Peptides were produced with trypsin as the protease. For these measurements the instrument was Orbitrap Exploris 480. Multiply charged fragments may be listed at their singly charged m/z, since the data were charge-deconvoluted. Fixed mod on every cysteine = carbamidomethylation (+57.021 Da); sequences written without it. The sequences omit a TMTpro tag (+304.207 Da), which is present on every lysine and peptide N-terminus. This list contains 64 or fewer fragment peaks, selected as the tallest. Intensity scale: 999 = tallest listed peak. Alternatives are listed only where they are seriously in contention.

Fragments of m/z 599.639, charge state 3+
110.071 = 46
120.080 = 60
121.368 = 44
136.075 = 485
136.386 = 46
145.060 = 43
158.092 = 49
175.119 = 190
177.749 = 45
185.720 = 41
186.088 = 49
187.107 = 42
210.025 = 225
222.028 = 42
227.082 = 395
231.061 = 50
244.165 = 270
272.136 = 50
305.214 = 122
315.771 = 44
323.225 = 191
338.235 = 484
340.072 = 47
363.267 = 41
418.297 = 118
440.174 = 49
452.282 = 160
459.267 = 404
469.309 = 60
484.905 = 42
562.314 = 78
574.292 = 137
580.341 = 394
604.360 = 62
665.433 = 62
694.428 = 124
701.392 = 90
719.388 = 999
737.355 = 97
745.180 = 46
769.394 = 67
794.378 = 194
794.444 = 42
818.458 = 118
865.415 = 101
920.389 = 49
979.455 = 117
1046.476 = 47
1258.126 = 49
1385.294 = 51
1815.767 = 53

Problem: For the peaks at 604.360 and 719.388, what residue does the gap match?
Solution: The gap equals 115.028 and corresponds to aspartate (D), which has a residue mass of 115.027.

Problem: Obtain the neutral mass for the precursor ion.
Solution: Multiplying (m/z − 1.00728) by 3 gives a neutral mass of 1795.895 Da.

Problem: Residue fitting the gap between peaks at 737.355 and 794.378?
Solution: The separation is 57.023, consistent with glycine (G) at residue mass 57.021.

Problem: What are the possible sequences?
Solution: IADDVNAGYDGLNR
Conf.: 0.99

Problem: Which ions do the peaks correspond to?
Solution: 136.075 [imm. Y]; 158.092 [y1-NH3]; 175.119 [y1]; 186.088 [int(NA)]; 231.061 [int(DD)]; 272.136 [y2-NH3]; 305.214 [cleaved tag]; 418.297 [b1]; 459.267 [y4]; 574.292 [y5]; 604.360 [b3]; 719.388 [b4]; 737.355 [y6]; 794.378 [y7]; 818.458 [b5]; 865.415 [y8]; 979.455 [y9]

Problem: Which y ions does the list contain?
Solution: y1, y4, y5, y6, y7, y8 and y9.

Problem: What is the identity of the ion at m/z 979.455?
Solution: Identity of m/z 979.455: y9 - the last 9 residues (NAGYDGLNR), charge 1+.

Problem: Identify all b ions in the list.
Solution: b1, b3, b4 and b5.

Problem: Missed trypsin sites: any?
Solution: None present.